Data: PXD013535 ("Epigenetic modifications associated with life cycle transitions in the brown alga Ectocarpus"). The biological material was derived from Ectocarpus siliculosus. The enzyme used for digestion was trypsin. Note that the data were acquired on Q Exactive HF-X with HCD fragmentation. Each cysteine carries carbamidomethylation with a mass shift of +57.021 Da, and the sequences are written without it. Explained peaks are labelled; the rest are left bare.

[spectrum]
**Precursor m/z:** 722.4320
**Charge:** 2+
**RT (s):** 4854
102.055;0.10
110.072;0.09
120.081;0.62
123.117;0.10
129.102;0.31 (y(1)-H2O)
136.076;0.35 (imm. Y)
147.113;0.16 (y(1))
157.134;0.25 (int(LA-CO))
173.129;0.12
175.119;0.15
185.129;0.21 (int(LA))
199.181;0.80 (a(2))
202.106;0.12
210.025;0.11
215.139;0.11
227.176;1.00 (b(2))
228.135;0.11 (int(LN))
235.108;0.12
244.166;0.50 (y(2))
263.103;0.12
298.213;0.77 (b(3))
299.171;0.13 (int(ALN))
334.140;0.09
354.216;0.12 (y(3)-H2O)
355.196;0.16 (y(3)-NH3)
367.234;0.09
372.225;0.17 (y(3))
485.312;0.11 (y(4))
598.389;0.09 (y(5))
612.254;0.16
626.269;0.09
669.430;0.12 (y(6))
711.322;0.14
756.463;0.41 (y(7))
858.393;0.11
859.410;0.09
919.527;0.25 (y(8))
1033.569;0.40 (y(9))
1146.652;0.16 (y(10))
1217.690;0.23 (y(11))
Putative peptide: LLALNYSALLQPK
Est. probability: 0.99
Modified residues: none | Chemical formula: C68H114N16O18 | Intensity explained: 73% | Cleavages seen: 11 of 12